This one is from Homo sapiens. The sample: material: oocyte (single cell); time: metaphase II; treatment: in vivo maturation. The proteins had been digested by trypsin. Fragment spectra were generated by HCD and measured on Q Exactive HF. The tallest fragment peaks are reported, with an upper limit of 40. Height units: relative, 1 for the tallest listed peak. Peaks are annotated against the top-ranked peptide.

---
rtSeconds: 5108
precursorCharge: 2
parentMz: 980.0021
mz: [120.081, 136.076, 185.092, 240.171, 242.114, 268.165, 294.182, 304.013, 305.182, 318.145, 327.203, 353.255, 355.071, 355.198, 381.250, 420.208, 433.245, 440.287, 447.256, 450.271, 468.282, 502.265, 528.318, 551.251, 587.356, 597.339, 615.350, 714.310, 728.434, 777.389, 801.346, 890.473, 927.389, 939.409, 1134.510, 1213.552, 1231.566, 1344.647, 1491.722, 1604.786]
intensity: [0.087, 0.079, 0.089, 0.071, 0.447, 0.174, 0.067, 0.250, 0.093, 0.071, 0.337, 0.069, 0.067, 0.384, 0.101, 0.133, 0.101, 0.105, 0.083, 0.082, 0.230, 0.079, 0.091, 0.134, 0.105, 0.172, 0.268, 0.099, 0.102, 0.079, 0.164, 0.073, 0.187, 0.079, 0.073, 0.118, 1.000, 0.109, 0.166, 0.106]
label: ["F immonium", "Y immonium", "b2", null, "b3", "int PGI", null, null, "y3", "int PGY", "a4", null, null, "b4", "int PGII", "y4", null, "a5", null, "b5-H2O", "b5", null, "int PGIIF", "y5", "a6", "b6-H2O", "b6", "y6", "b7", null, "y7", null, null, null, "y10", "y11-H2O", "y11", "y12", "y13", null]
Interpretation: SPGIIFIPGYLSYMN[+0.9840]GTK
Posterior probability: 99%
Calculated mass: 1957.9859 Da | Error: +1.9 ppm | Intensity explained: 79% | Bonds covered: 12 of 17 | Protein match: Palmitoyl-protein thioesterase ABHD10, mitochondrial (ABHD10, Q9NUJ1) | Residues: 75-92 | Order not shown by the fragments: S1-P2, G9-L11, G16-K18